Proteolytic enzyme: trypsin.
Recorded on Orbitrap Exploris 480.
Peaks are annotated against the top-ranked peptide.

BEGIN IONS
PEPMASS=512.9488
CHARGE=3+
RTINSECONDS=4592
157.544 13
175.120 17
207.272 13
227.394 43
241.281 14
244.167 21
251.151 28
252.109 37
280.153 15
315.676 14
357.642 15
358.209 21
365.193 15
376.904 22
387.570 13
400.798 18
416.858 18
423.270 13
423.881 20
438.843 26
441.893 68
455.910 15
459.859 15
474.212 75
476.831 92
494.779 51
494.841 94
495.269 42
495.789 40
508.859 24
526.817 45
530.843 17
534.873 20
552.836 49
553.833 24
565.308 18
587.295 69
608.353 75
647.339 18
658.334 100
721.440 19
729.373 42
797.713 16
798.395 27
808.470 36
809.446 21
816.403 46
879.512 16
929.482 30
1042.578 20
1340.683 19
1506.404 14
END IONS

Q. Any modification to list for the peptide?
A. Nope.

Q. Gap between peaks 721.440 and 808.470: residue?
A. Here the gap is 87.030, a match for serine (S) with its residue mass of 87.032.

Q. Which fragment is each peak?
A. 244.167 = y2 +PK | 358.209 = y3 +N | 495.269 = y4 +H | 608.353 = y5 +L | 721.440 = y6 +L | 808.470 = y7 +S | 879.512 = y8 +A | 474.212 = b4 | 587.295 = b5 +I | 658.334 = b6 +A | 729.373 = b7 +A | 365.193 = b7^2 | 816.403 = b8 +S | 929.482 = b9 +L | 1042.578 = b10 +L | 647.339 = b12^2 +HN | 798.395 = b8-H2O | 251.151 = int LH | 252.109 = int HN

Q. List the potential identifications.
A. MRADIAASLLHNPK
Estimated confidence: 0.99
Next best: n/a

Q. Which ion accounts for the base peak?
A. The annotation at m/z 658.334 is b6, which stands for the first 6 residues (MRADIA), charge 1+.

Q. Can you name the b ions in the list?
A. b4, b5, b6, b7, b8, b9, b10 and b12.

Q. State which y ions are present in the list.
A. y2, y3, y4, y5, y6, y7 and y8.